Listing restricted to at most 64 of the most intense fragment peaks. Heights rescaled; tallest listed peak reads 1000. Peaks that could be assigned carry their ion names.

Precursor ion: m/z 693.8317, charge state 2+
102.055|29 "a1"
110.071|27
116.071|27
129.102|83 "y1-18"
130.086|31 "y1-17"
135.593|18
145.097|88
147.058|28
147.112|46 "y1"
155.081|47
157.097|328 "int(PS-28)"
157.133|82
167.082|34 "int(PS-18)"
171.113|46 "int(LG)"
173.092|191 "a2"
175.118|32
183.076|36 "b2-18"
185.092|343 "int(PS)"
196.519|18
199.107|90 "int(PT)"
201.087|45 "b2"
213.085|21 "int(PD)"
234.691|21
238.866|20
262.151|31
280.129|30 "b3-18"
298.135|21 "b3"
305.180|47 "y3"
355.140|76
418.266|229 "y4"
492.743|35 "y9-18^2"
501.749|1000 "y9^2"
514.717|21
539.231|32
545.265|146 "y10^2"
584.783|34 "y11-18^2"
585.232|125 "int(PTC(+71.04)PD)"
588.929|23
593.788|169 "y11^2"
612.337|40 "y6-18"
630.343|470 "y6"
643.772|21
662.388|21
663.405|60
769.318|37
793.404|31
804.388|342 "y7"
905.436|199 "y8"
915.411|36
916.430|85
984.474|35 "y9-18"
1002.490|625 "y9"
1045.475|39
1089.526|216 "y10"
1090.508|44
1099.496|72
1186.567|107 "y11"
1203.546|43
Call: EAPSPTC(+71.04)PDLGTK
Reliability: 90%
Theoretical neutral mass: 1385.6497 Da
Share of listed intensity explained: 83%
Cleavages seen: 9 of 12
Source protein: E3 SUMO-protein ligase CBX4 (Cbx4, O55187)
Position in protein: 179-191
Measured neutral mass: 1385.649 Da
Stretches of unproven order: E1-A2, P8-D9, G11-T12

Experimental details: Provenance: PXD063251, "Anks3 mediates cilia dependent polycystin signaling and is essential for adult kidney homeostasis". Taxonomy: Mus musculus. Anti-Anks3 immunoprecipitation with Protein G magnetic beads; SDS-PAGE, 75 kDa band excised, in-gel reduction, alkylation and trypsin digestion; nanoACQUITY C18 nanoLC, Orbitrap HCD MS/MS, label-free quantitation, triplicate injections. Conditions of this sample: strain: Pkd1 flox/flox; Pax8rtTA; TetOCre; material: primary kidney cell culture; extract: anti-Anks3 immunoprecipitate, 75 kDa gel band. Peptides were generated by digestion with trypsin. Spectra from Q Exactive Plus.